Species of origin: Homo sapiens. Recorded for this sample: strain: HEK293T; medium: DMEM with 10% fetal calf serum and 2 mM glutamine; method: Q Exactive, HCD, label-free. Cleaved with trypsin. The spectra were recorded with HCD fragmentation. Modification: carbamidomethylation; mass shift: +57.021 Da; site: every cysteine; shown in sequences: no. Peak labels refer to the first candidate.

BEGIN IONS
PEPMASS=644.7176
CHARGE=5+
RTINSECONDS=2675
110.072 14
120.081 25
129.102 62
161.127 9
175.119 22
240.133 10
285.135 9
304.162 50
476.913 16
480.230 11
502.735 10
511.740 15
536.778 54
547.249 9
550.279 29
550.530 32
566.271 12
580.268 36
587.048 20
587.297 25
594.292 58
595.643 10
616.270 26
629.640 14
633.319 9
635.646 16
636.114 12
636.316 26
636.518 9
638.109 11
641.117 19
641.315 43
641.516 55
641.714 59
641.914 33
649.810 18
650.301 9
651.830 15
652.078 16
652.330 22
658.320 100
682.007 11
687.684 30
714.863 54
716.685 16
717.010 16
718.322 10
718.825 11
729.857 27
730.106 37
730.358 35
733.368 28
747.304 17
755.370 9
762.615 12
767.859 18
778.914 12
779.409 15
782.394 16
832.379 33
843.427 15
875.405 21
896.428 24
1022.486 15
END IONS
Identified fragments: 175.119 -> y1+ +R, 304.162 -> y2+ +E, 547.249 -> y5+ +GGE, 480.230 -> y8++ +QQR, 536.778 -> y9++ +I, 594.292 -> y10++ +D, 658.320 -> y11++ +Q, 714.863 -> y12++ +L, 476.913 -> y12+++, 778.914 -> y13++ +K, 843.427 -> y14++ +E, 595.643 -> y15+++ +V, 687.684 -> y17+++ +EF, 733.368 -> y18+++ +H, 782.394 -> y19+++ +F, 616.270 -> b5+, 747.304 -> b6+ +M, 875.405 -> b7+ +K, 1022.486 -> b8+ +F, 511.740 -> b8++, 580.268 -> b9++ +H, 718.322 -> b11++ +EF, 767.859 -> b12++ +V, 832.379 -> b13++ +E, 896.428 -> b14++ +K, 635.646 -> b15+++ +L, 716.685 -> b17+++ +QD, 649.810 -> y11-NH3++, 502.735 -> b8-H2O++, 641.117 -> parent-H2O^5, 641.315 -> parent-NH3^5, 285.135 -> internal FH, 110.072 -> immonium H, 120.081 -> immonium F, 641.516 -> parent-NH3^5 iso1, 641.714 -> parent-NH3^5 iso2, 641.914 -> parent-NH3^5 iso3, 718.825 -> b11++ iso1, 779.409 -> y13++ iso1
Sequence: SNREEMKFHEFVEKLQDIQQRGGEER
Probability correct: 0.99
Formula: C136H215N43O46S | Calculated monoisotopic mass: 3218.5527 Da | Cleavages seen: 16 of 25 | Protein: Hypoxia-inducible factor 1-alpha inhibitor (HIF1AN, Q9NWT6) | Species: Homo sapiens | Precursor neutral mass: 3218.552 Da | Residues the ladder does not order: S1-E5, E10-F11, Q19-R21, G22-E24